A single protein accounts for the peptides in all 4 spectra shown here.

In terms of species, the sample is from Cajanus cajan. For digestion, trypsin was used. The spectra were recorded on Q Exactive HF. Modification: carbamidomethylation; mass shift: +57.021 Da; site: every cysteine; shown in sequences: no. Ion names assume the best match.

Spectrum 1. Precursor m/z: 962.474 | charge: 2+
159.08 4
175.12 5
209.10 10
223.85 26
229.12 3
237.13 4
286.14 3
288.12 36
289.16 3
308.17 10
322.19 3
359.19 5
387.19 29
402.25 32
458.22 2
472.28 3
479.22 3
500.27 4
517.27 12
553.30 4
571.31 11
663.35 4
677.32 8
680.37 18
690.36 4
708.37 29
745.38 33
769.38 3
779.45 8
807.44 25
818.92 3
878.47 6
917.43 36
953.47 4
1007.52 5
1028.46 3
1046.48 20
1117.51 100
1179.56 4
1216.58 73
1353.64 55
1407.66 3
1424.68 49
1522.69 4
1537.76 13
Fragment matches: y1 +R 175.12, y2 +N 289.16, y3 +I 402.25, y4 +D 517.27, y6 +VE 745.38, y8 +GD 917.43, y9 +E 1046.48, y10 +A 1117.51, y11 +V 1216.58, y12 +H 1353.64, y12++ 677.32, y13 +A 1424.68, y14 +I 1537.76, y14++ 769.38, y15++ +V 818.92, b2 +TG 159.08, b3 +E 288.12, b4 +V 387.19, b5 +I 500.27, b6 +A 571.31, b7 +H 708.37, b8 +V 807.44, b9 +A 878.47, b10 +E 1007.52, b12 +GD 1179.56, b15 +VED 1522.69, y9-H2O 1028.46, b6-H2O 553.30, b7-H2O 690.36, a4 359.19, a5 472.28, a7 680.37, a8 779.45, prec-H2O++ 953.47, AH internal 209.10, EV internal 229.12, HV internal 237.13, GEV internal 286.14, AHV internal 308.17, IAH internal 322.19
Likeliest peptide: TGEVIAHVAEGDVEDINR [near certain, 99%]

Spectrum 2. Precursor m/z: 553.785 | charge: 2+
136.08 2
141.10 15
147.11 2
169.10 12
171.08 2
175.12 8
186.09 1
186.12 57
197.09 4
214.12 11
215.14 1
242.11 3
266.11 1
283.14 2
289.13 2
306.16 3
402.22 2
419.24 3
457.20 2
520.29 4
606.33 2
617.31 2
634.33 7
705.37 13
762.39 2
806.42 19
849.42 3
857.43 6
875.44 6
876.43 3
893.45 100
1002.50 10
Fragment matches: y1 +R 175.12, y2 +M 306.16, y3 +L 419.24, y4 +T 520.29, y5 +N 634.33, y6 +A 705.37, y7 +T 806.42, y8 +S 893.45, b2 +NV 214.12, y2-NH3 289.13, y3-NH3 402.22, y5-NH3 617.31, y8-H2O 875.44, y8-NH3 876.43, b2-NH3 197.09, b3-H2O 283.14, a2 186.12, AN internal 186.09, TL internal 215.14
Likeliest peptide: NVSTANTLMR [near certain, 99%]

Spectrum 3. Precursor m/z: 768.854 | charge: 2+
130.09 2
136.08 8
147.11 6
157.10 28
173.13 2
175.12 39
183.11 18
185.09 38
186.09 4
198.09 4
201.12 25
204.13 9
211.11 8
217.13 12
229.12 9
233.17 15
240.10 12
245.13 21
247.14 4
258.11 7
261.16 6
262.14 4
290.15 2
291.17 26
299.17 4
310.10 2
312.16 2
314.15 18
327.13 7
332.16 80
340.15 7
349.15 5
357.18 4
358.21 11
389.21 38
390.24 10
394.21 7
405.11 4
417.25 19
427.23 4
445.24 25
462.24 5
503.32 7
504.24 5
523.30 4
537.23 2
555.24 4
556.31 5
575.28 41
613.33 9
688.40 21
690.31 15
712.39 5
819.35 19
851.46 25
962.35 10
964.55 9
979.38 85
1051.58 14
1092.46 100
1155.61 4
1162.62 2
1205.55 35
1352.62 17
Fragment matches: y1 +R 175.12, y2 +D 290.15, y3 +V 389.21, y4 +D 504.24, y5 +A 575.28, y6 +D 690.31, y7 +E 819.35, y8 +C 979.38, y9 +I 1092.46, y10 +I 1205.55, y11 +F 1352.62, b2 +SP 185.09, b3 +F 332.16, b4 +I 445.24, y8-NH3 962.35, b3-H2O 314.15, b4-H2O 427.23, a2 157.10, a4 417.25, PF-CO internal 217.13, FI-CO internal 233.17, PF internal 245.13, FI internal 261.16, PFI internal 358.21, CED internal 405.11
Likeliest peptide: SPFIICEDADVDR [near certain, 99%]
Probably co-isolated: EVEQSLYGQLVSGK (2+), giving y1 147.11, y2 204.13, b2 229.12, y3 291.17, y4 390.24, y5 503.32, y7 688.40, y8 851.46, y9 964.55, y10 1051.58

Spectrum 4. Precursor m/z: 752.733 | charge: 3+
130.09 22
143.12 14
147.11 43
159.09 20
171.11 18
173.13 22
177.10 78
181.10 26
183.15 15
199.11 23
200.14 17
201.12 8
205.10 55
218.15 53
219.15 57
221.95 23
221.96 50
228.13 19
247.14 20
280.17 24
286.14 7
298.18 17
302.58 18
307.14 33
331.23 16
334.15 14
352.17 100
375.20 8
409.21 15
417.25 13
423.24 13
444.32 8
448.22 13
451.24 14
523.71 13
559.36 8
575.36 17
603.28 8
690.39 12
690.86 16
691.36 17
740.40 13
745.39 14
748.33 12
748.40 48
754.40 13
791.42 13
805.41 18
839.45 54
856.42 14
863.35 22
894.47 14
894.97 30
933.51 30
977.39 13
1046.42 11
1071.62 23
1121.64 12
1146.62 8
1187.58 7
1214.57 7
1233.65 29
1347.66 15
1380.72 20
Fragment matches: y1 +K 147.11, y2 +A 218.15, y3 +I 331.23, y4 +L 444.32, y5 +M 575.36, y6 +D 690.39, y7 +D 805.41, y8 +K 933.51, y10 +NV 1146.62, y11 +S 1233.65, y12 +F 1380.72, y12++ 690.86, y13++ +V 740.40, y15++ +PT 839.45, b2 +GF 205.10, b3 +F 352.17, b4 +V 451.24, y1-NH3 130.09, y2-H2O 200.14, y2-NH3 201.12, y16-H2O++ 894.47, y16-NH3++ 894.97, b3-H2O 334.15, a2 177.10, a4 423.24, PT-CO internal 171.11, PT-H2O internal 181.10, PT internal 199.11, FV-CO internal 219.15, VQ internal 228.13, FV internal 247.14, PTV-H2O internal 280.17, PTV internal 298.18, FVQ internal 375.20, VFSN internal 448.22, y12++ isotope 691.36
Likeliest peptide: GFFVQPTVFSNVKDDMLIAK [near certain, 99%]

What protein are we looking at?
aldehyde dehydrogenase (NAD(+)) (KK1_002531, A0A151SN82).

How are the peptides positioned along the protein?
TGEVIAHVAEGDVEDINR (82-99), SPFIICEDADVDR (310-322), GFFVQPTVFSNVKDDMLIAK (415-434), NVSTANTLMR (472-481).

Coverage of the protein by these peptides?
61 of 538 residues; coverage 11%.